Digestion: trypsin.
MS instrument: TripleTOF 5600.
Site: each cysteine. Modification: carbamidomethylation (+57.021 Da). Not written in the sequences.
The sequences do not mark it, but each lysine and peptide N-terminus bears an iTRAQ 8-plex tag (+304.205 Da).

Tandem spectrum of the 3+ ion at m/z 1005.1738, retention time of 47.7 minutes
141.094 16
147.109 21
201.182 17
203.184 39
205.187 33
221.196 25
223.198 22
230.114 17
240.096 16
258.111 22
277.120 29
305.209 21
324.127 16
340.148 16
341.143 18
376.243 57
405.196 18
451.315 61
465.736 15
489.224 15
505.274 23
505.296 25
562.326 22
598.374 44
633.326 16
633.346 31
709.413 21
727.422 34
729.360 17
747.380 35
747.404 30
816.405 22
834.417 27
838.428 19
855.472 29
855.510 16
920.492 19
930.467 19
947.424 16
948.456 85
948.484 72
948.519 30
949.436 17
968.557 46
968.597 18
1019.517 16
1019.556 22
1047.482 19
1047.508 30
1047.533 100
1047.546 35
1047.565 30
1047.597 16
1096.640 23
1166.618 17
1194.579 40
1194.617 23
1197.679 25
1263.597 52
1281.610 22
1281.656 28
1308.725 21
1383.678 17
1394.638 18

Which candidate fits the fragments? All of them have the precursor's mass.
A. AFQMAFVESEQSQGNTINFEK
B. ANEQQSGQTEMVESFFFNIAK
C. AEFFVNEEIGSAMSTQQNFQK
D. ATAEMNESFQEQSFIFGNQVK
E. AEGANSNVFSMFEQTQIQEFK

The peptide is AEGANSNVFSMFEQTQIQEFK (E). For the b and y ions, the match counts are 3 for A, 4 for B, 4 for C, 2 for D and 15 for E.

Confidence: high
Peak identities: 451.315: y1, 598.374: y2, 727.422: y3, 855.472: y4, 968.557: y5, 1096.640: y6, 1197.679: y7, 376.243: b1, 505.296: b2, 633.346: b4, 747.404: b5, 834.417: b6, 948.456: b7, 1047.533: b8, 1194.617: b9, 1281.656: b10, 709.413: y3-H2O, 1308.725: y8-NH3, 816.405: b6-H2O, 930.467: b7-H2O, 1263.597: b10-H2O, 1394.638: b11-H2O, 305.209: cleaved tag